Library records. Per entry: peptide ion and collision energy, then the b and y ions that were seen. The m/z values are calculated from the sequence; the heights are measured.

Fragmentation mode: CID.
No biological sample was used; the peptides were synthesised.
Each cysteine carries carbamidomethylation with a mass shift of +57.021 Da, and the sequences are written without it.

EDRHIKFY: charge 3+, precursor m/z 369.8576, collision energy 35
• (182.081 270) "y1+"
• (245.077 80) "b2+"
• (269.622 150) "b4++"
• (285.668 100) "y4++"
• (326.164 20) "b5++"
• (329.150 90) "y2+"
• (390.212 170) "b6++"
• (401.178 20) "b3+"
• (432.248 330) "y6++"
• (457.245 130) "y3+"
• (463.746 999) "b7++"
• (489.761 60) "y7++"
• (538.237 80) "b4+"
• (570.329 170) "y4+"
• (651.321 30) "b5+"

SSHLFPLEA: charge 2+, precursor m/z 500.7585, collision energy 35
• (219.098 30) "y2+"
• (332.182 10) "y3+"
• (335.171 10) "b6++"
• (391.713 40) "b7++"
• (413.727 20) "y7++"
• (425.214 30) "b4+"
• (429.234 160) "y4+"
• (456.235 999) "b8++"
• (457.243 20) "y8++"
• (572.283 140) "b5+"
• (576.303 10) "y5+"
• (669.336 30) "b6+"
• (782.420 150) "b7+"
• (911.462 30) "b8+"

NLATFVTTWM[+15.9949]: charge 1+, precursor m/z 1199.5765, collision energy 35
• (352.133 36) "y2+"
• (453.180 36) "y3+"
• (547.287 36) "b5+"
• (554.228 309) "y4+"
• (646.356 309) "b6+"
• (653.296 236) "y5+"
• (747.404 236) "b7+"
• (800.365 182) "y6+"
• (848.451 309) "b8+"
• (901.412 200) "y7+"
• (972.450 218) "y8+"
• (1034.531 999) "b9+"
• (1085.534 36) "y9+"

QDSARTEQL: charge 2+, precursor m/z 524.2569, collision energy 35
• (394.680 666) "b7++"
• (458.710 999) "b8++"
• (460.228 83) "y8++"
• (788.353 250) "b7+"
• (804.421 83) "y7+"

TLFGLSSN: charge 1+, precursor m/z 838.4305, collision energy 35
• (307.125 40) "y3+"
• (362.207 20) "b3+"
• (419.229 70) "b4+"
• (420.209 60) "y4+"
• (477.230 240) "y5+"
• (532.313 490) "b5+"
• (619.345 260) "b6+"
• (624.299 999) "y6+"
• (706.377 240) "b7+"
• (737.383 20) "y7+"